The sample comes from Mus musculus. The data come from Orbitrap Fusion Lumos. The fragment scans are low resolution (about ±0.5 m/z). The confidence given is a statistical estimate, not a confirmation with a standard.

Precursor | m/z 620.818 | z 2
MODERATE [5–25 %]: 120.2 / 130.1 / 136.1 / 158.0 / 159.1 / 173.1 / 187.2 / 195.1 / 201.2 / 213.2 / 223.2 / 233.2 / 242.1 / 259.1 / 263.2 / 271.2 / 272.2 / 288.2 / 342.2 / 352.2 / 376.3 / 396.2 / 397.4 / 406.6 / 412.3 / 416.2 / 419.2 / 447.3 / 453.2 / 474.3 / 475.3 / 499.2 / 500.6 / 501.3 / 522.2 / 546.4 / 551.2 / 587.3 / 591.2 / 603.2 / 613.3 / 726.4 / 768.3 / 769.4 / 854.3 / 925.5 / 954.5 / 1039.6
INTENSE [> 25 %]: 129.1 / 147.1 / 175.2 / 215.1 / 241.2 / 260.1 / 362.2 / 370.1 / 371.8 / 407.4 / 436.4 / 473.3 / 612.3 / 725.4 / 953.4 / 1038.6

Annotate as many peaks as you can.
371.8: y6²⁺ | 473.3: y4 | 175.2: y1 | 241.2: b2 | 953.4: b8 | 725.4: y6-NH3 | 436.4: y7²⁺ | 370.1: b3 | 474.3: y4 13C | 271.2: y2-NH3 | 954.5: b8 13C | 499.2: b4 | 342.2: a3 | 768.3: b6 | 223.2: b2-H2O | 416.2: y3 | 288.2: y2 | 925.5: a8 | 769.4: b6 13C | 213.2: a2 | 352.2: b3-H2O | 726.4: y6-NH3 13C

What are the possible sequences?
(-17.03)-QEEELRGQIR
Confidence in the match: 99%

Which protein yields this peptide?
GRIP1-associated protein 1 (Gripap1, Q8VD04), residues 448 to 457.

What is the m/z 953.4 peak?
The peak at m/z 953.4 comes from b8, that is, the first 8 residues (QEEELRGQ), charge 1+.

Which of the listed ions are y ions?
y1, y2, y3, y4, y6 and y7.